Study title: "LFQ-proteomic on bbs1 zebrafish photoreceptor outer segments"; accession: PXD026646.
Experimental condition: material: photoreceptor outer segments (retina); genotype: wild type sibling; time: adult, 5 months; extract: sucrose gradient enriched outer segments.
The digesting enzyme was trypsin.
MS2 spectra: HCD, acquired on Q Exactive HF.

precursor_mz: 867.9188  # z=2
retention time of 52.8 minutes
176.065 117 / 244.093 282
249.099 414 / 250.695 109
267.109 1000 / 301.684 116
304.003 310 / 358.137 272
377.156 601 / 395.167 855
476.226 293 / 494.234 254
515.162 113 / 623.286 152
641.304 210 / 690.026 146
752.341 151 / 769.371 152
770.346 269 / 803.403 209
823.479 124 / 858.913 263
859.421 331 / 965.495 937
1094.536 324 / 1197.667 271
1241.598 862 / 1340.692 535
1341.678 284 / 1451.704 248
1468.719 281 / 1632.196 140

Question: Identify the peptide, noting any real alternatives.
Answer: EHQVFEPVSYGDTVK (confidence 99%)

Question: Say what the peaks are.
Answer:
769.371 y7
965.495 y9
1094.536 y10
1241.598 y11
1340.692 y12
1468.719 y13
803.403 y14²⁺
267.109 b2
395.167 b3
494.234 b4
641.304 b5
770.346 b6
1451.704 y13-NH3
249.099 b2-H2O
377.156 b3-H2O
476.226 b4-H2O
623.286 b5-H2O
752.341 b6-H2O
858.913 precursor-H2O²⁺
859.421 precursor-NH3²⁺

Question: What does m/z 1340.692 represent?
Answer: m/z: 1340.692 | Ion: y12 | Description: the last 12 residues (VFEPVSYGDTVK), charge 1+

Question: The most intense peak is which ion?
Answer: m/z 267.109 corresponds to b2, i.e. the first 2 residues (EH), charge 1+.